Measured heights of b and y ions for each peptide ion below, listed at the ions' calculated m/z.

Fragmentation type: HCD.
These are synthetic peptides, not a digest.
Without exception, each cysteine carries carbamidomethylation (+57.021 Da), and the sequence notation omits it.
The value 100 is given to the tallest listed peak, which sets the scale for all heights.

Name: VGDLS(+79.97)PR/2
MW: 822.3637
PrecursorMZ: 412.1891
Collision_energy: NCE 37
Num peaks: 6
157.097 16 b2
175.119 77 y1
272.124 5 b3
272.172 100 y2
439.170 4 y3
724.303 4 y6

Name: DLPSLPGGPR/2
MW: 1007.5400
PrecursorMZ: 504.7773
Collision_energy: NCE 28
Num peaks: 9
229.118 6 b2
242.137 1 y5^2+
298.679 2 y6^2+
386.215 1 y4
390.722 100 y8^2+
483.267 35 y5
596.352 5 y6
683.383 10 y7
780.436 30 y8

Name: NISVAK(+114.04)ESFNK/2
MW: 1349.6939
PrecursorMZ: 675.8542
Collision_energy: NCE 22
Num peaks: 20
147.113 8 y1
228.134 41 b2
261.156 10 y2
315.166 8 b3
408.224 4 y3
485.272 4 b5
495.256 5 y4
518.775 5 y8^2+
562.291 40 y9^2+
618.833 19 y10^2+
624.299 13 y5
727.410 9 b6
856.452 5 b7
866.437 17 y6
937.474 46 y7
943.484 5 b8
1036.542 23 y8
1090.553 5 b9
1123.574 100 y9
1204.596 7 b10

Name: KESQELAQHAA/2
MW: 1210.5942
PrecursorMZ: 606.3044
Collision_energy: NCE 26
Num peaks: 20
161.092 3 y2
258.145 4 b2
298.151 25 y3
345.177 3 b3
393.703 2 b7^2+
426.210 7 y4
473.235 2 b4
497.247 12 y5
526.262 85 b9^2+
561.781 100 b10^2+
602.278 6 b5
610.331 8 y6
715.362 10 b6
739.373 6 y7
786.399 10 b7
867.432 3 y8
914.458 52 b8
954.464 28 y9
1051.517 5 b9
1083.506 19 y10

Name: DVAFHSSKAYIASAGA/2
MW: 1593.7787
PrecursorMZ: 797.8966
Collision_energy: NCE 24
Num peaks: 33
147.076 11 y2
215.103 22 b2
218.114 19 y3
286.140 36 b3
305.146 30 y4
376.183 44 y5
433.208 9 b4
472.235 3 b9^2+
489.267 16 y6
553.767 14 b10^2+
570.267 27 b5
581.796 26 y12^2+
610.309 23 b11^2+
645.828 51 b12^2+
652.330 9 y7
655.330 22 y13^2+
657.299 11 b6
689.344 66 b13^2+
690.849 22 y14^2+
724.862 100 b14^2+
740.383 15 y15^2+
753.373 59 b15^2+
851.462 5 y9
872.426 10 b8
938.494 11 y10
943.463 14 b9
1025.526 27 y11
1106.526 21 b10
1162.585 21 y12
1219.611 41 b11
1290.648 27 b12
1309.654 3 y13
1377.680 4 b13

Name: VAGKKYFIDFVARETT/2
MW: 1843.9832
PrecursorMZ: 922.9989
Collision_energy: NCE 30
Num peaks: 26
171.113 7 b2
228.134 5 b3
356.229 20 b4
484.324 29 b5
506.257 5 y4
577.294 15 y5
647.388 28 b6
676.362 11 y6
745.388 18 y12^2+
748.425 6 b13^2+
794.456 17 b7
809.435 12 y13^2+
812.946 5 b14^2+
823.431 51 y7
837.946 28 y14^2+
863.470 17 b15^2+
873.465 21 y15^2+
907.540 11 b8
938.458 41 y8
1022.567 12 b9
1051.542 36 y9
1169.635 5 b10
1198.610 70 y10
1268.704 4 b11
1361.674 100 y11
1489.769 41 y12

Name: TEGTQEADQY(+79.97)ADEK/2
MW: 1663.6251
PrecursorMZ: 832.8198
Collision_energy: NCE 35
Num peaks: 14
147.113 7 y1
231.098 33 b2
276.155 20 y2
288.119 15 b3
389.167 2 b4
391.182 13 y3
462.219 21 y4
510.190 2 y8^2+
705.249 20 y5
832.332 100 b8
948.335 26 y7
1019.372 32 y8
1148.414 14 y9
1434.542 5 y12

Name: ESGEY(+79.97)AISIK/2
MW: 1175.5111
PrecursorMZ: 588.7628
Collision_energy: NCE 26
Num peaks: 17
147.113 29 y1
217.082 11 b2
260.197 15 y2
274.103 4 b3
347.229 100 y3
403.146 2 b4
452.215 20 y7^2+
460.313 22 y4
480.726 99 y8^2+
524.242 30 y9^2+
531.350 34 y5
717.213 2 b6
774.380 70 y6
830.297 1 b7
903.422 9 y7
960.444 36 y8
1047.476 4 y9

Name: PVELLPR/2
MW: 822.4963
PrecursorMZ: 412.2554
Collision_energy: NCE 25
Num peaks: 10
175.119 1 y1
197.128 29 b2
272.172 7 y2
326.171 11 b3
363.729 1 y6^2+
385.256 8 y3
439.255 4 b4
498.340 21 y4
627.382 100 y5
726.451 35 y6

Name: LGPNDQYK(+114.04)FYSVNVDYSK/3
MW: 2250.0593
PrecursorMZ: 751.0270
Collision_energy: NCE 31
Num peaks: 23
147.113 12 y1
171.113 5 b2
234.145 14 y2
382.208 5 b4
397.208 25 y3
497.235 12 b5
512.235 34 y4
515.751 4 b8^2+
611.304 22 y5
625.294 7 b6
725.346 60 y6
732.362 8 y11^2+
788.357 13 b7
813.894 4 y12^2+
824.415 32 y7
911.447 100 y8
1030.495 12 b8
1040.984 6 y16^2+
1069.495 8 y17^2+
1074.510 59 y9
1177.564 6 b9
1221.579 33 y10
1463.717 4 y11

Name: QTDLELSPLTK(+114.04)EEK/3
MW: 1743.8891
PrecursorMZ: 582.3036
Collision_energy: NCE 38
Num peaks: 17
147.113 14 y1
230.114 10 b2
276.155 12 y2
345.140 14 b3
405.198 14 y3
458.225 12 b4
479.764 38 y7^2+
523.280 5 y8^2+
587.267 29 b5
647.336 36 y4
700.351 6 b6
748.384 100 y5
787.383 3 b7
861.468 47 y6
958.520 70 y7
1045.552 16 y8
1158.636 3 y9

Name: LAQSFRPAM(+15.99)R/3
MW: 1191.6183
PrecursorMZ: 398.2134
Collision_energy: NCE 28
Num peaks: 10
175.119 7 y1
185.128 15 b2
245.626 1 y4^2+
323.676 2 y5^2+
397.211 6 y6^2+
400.219 2 b4
440.727 29 y7^2+
490.244 10 y4
504.756 80 y8^2+
540.274 100 y9^2+

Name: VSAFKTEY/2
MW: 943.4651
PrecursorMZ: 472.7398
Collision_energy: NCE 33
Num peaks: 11
182.081 51 y1
187.108 100 b2
258.145 7 b3
311.124 4 y2
405.213 4 b4
412.171 14 y3
540.266 84 y4
687.335 66 y5
758.372 63 y6
763.398 5 b7
845.404 83 y7

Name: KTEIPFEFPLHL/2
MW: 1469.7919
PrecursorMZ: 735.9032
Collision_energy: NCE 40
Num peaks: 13
230.150 8 b2
269.161 100 y2
359.193 12 b3
382.245 8 y3
472.277 7 b4
479.298 41 y4
569.329 2 b5
626.366 10 y5
755.409 2 y6
845.440 3 b7
902.477 2 y7
992.509 3 b8
999.530 10 y8